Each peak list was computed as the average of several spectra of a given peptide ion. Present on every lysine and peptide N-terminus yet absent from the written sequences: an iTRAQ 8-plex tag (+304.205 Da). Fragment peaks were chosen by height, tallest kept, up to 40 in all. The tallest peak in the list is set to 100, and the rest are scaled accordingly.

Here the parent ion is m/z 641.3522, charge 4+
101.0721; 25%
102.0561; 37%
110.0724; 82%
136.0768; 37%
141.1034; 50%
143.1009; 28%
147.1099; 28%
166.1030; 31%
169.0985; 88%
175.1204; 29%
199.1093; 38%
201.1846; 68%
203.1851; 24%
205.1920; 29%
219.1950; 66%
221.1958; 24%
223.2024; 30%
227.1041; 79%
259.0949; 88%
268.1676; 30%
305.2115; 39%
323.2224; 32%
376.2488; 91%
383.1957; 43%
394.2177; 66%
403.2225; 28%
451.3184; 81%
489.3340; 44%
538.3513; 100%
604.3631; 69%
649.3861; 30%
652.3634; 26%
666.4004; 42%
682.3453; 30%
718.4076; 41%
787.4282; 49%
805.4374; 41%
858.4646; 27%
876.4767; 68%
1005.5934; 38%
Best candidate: ALDNSAPAVDGIEPELQSK 99%
Modified residues: only the fixed ones; Molecular formula: C97[13C]14H184N28[15N]2O38; Calculated monoisotopic mass: 2561.3798 Da; Protein: NADH-quinone oxidoreductase subunit G (nuoG, P33602); Taxon: Escherichia coli
Annotated peaks: 451.32 (y1), 538.35 (y2), 1005.59 (y6), 376.25 (b1), 489.33 (b2), 604.36 (b3), 718.41 (b4), 805.44 (b5), 876.48 (b6), 649.39 (y3-NH3), 787.43 (b5-H2O), 858.46 (b6-H2O), 268.17 (int. PAV), 383.20 (int. PAVD), 101.07 (immonium Q), 102.06 (immonium E), 305.21 (whole tag)

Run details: Sample species: Escherichia coli. Precursors were fragmented using HCD.